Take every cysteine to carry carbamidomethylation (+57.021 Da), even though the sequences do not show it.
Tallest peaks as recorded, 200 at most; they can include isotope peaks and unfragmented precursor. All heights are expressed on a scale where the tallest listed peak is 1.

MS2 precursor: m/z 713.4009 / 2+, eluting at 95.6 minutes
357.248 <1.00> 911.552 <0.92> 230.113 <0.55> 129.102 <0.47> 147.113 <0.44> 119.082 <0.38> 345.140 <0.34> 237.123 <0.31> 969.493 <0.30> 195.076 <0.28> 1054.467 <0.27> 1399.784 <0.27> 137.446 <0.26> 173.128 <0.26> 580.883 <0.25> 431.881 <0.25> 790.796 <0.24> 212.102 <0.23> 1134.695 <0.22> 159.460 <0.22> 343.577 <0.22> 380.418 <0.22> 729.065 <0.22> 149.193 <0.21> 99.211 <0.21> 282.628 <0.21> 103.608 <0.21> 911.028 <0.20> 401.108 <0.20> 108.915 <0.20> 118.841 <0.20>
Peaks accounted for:
ion	m/z
y1	147.113
y3	357.248
y8	911.552
b2	230.113
b3	345.140
y1-H2O	129.102
b2-H2O	212.102
Matches: {"TQDGIALEIQPLK": "fairly high"}
Modified residues: none | Chemical formula: C63H108N16O21 | Protein match: Calcium-transporting ATPase (LOC115583443, A0A671Y332) | Location: 331-343 | Species: Sparus aurata | Observed mass: 1424.787 Da

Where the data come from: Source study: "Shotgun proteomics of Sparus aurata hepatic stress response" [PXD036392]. Organism of origin: Sparus aurata. The sample: material: liver; trial: overcrowding; time: 54 days. The enzyme used for digestion was trypsin. Instrument | Q Exactive.